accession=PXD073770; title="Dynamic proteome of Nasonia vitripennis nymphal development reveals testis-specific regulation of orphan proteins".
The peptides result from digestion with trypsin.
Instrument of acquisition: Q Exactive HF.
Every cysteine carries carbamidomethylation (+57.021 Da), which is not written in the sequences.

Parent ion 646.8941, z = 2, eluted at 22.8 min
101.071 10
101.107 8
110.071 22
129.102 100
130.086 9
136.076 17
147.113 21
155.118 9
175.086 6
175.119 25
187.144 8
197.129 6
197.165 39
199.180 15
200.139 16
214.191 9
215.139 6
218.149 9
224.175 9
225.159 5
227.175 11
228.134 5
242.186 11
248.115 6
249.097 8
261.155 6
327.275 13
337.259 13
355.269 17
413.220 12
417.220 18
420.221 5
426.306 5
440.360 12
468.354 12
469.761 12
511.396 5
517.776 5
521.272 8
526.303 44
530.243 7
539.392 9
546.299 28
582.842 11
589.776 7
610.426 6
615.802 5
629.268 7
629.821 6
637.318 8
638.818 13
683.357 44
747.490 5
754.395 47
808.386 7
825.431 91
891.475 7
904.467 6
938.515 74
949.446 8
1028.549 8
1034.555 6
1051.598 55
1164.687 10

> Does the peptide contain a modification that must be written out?
No, none to report.

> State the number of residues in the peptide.
It contains 12 residues.

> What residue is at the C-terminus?
Arginine (R)

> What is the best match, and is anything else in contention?
KIIIAAHGNSLR - high

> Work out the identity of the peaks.
175.119 = y1 +R, 546.299 = y5, 683.357 = y6 +H, 754.395 = y7 +A, 825.431 = y8 +A, 413.220 = y8^2, 938.515 = y9 +I, 469.761 = y9^2, 1051.598 = y10 +I, 526.303 = y10^2, 1164.687 = y11 +I, 582.842 = y11^2, 242.186 = b2 +KI, 355.269 = b3 +I, 468.354 = b4 +I, 539.392 = b5 +A, 610.426 = b6 +A, 747.490 = b7 +H, 224.175 = b2-H2O, 225.159 = b2-NH3, 337.259 = b3-H2O, 101.107 = a1, 214.191 = a2, 327.275 = a3, 440.360 = a4, 511.396 = a5, 199.180 = II-CO internal, 227.175 = II internal, 110.071 = imm. H